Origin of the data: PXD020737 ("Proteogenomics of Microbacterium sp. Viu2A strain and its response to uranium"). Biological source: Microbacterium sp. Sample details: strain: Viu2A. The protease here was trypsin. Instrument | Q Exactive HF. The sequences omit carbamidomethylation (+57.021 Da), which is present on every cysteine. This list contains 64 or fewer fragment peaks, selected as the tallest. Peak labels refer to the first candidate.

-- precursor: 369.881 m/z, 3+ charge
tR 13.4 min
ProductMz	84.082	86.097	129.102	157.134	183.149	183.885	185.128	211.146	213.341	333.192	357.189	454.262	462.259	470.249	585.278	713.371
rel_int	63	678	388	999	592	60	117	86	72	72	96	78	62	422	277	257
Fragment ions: [(333.19, "y3 +GTR"), (470.25, "y4 +H"), (585.28, "y5 +D"), (713.37, "y6 +K"), (357.19, "y6++"), (462.26, "y8++ +PL"), (185.13, "b2 +AI"), (157.13, "a2"), (183.15, "internal IP-CO"), (211.15, "internal IP"), (84.08, "K-NH3 immonium"), (86.10, "L/I immonium")]
Top candidate: AIPLKDHGTR
Assignment confidence: secure
Mods: none | Elemental formula: C48H82N16O14 | Theoretical neutral mass: 1106.6196 Da | Bond coverage: 5 of 9 | Residues whose order the peaks leave open: A1-I2, P3-L4, G8-R10